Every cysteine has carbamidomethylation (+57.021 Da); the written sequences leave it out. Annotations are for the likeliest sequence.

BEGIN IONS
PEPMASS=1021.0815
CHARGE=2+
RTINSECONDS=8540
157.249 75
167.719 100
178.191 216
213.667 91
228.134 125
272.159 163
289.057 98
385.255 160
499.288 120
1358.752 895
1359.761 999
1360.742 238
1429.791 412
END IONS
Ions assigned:
385.255 → y3
1358.752 → y11
272.159 → b3
499.288 → b5
1429.791 → b13
228.134 → LN internal
1359.761 → y11 isotope
Candidate sequences:
* TLGLNIAPFINQFQVPIR (90%)
Mods: none
Formula: C96H153N25O24
Share of listed intensity explained: 78%
Protein: Protein arginine N-methyltransferase 9 (PRMT9, Q6P2P2)
Neutral mass: 2040.148 Da
Stretches of unproven order: T1-G3, L4-N5, I6-A7, P8-F13, Q14-V15, P16-R18

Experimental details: Taxon: Homo sapiens. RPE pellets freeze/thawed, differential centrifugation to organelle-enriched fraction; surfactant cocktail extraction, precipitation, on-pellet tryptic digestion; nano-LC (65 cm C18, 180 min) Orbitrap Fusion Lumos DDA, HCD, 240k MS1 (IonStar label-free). Conditions of this sample: material: retinal pigment epithelium, organelle-enriched fraction; clinical group: early AMD (Minnesota Grading System stage 2). The enzyme used for digestion was trypsin. The experiment used Orbitrap Fusion Lumos as its mass spectrometer.